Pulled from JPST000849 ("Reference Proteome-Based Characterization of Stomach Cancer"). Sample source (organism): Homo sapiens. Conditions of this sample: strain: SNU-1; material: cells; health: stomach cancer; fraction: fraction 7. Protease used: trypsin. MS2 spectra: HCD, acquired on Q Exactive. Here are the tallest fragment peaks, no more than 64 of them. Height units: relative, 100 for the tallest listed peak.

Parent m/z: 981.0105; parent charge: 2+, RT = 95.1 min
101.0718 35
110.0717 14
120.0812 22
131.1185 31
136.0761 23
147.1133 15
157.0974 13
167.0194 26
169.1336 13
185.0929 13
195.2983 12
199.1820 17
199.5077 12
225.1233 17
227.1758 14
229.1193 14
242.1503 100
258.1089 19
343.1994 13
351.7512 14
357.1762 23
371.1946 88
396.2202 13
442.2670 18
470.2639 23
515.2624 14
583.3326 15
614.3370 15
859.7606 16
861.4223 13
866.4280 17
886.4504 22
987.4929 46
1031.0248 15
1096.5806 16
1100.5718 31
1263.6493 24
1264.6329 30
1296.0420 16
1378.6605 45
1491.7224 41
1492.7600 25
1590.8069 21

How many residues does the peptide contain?
17 residues.

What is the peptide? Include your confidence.
1. LQEVLDYLTNSASLQMK(+8): 99%

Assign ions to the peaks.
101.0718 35 ?
110.0717 14 ?
120.0812 22 ?
131.1185 31 ?
136.0761 23 immonium Y
147.1133 15 ?
157.0974 13 ?
167.0194 26 ?
169.1336 13 ?
185.0929 13 ?
195.2983 12 ?
199.1820 17 ?
199.5077 12 ?
225.1233 17 b2-NH3
227.1758 14 ?
229.1193 14 ?
242.1503 100 b2
258.1089 19 ?
343.1994 13 a3
351.7512 14 ?
357.1762 23 internal QEV
371.1946 88 b3
396.2202 13 ?
442.2670 18 ?
470.2639 23 b4
515.2624 14 ?
583.3326 15 b5
614.3370 15 y5
859.7606 16 ?
861.4223 13 b7
866.4280 17 ?
886.4504 22 y8
987.4929 46 y9
1031.0248 15 ?
1096.5806 16 ?
1100.5718 31 y10
1263.6493 24 y11
1264.6329 30 ?
1296.0420 16 ?
1378.6605 45 y12
1491.7224 41 y13
1492.7600 25 ?
1590.8069 21 y14

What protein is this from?
NEDD8-activating enzyme E1 catalytic subunit (UBA3, Q8TBC4), residues 382 to 398.

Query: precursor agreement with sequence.
Calculation gives m/z 981.0106, hence an error of -0.1 ppm.

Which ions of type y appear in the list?
y5, y8, y9, y10, y11, y12, y13 and y14.